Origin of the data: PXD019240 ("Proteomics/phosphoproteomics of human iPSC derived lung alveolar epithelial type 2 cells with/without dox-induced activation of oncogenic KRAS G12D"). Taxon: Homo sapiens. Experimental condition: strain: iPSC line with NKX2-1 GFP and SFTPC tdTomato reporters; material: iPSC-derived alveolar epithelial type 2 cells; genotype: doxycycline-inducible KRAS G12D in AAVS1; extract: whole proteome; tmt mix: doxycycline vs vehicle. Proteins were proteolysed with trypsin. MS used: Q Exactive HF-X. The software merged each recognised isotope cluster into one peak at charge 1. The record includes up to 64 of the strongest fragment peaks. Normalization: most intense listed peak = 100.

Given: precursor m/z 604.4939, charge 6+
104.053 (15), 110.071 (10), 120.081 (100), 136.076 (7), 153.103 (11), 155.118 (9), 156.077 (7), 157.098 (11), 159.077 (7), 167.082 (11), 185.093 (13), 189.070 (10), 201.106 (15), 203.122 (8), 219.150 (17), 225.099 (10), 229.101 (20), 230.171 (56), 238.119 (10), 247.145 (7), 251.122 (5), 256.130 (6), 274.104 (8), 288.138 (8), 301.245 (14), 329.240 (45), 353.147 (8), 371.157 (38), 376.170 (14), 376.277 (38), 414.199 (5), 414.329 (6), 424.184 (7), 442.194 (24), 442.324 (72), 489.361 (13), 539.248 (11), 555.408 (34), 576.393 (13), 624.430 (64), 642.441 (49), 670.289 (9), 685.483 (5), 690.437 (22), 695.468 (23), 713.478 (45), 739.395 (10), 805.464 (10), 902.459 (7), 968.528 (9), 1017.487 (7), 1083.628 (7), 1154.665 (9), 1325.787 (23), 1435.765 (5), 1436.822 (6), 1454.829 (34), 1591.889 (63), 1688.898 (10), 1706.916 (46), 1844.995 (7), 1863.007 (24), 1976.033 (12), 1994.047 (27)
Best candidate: (tmt)-VIISAPSADAPMFVMGVN(deam)HEK(tmt)YDNSLK(tmt)
Confidence: 95%
Elemental formula: C154[13C]12H264N35[15N]3O47S2
Monoisotopic mass: 3620.9191 Da
Precursor mass error: +0.2 ppm
Matched intensity: 92%
Backbone bonds with an ion: 19 of 26
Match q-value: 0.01
Taxon: Homo sapiens
Measured neutral mass: 3620.920 Da
Stretches of unproven order: P6-D9, P11-V14, G16-V17
Interpreted peaks:
104.053  imm M
110.071  imm H
120.081  imm F
136.076  imm Y
157.098  internal GV
159.077  internal SA
167.082  internal PS-H2O
185.093  internal PS
189.070  internal MG
201.106  internal PM-CO
219.150  internal FV-CO
229.101  internal PM
230.171  cleaved tag
238.119  internal SAP-H2O
247.145  internal FV
256.130  internal SAP
274.104  internal SAD
288.138  internal VMG
301.245  a1
329.240  b1
371.157  internal PSAD
376.170  internal PMF
376.277  y1
414.329  a2
442.194  internal PSADA
442.324  b2
489.361  y2
539.248  internal PSADAP
555.408  b3
576.393  y3
624.430  b4-H2O
642.441  b4
685.483  a5
690.437  y4
695.468  b5-H2O
713.478  b5
739.395  internal N(deam)HEK(tmt)
805.464  y5
968.528  y6
1083.628  b9
1154.665  b10
1325.787  y7
1436.822  y8-H2O
1454.829  y8
1591.889  y9
1688.898  y10-H2O
1706.916  y10
1844.995  y12-H2O
1863.007  y12
1976.033  y13-H2O
1994.047  y13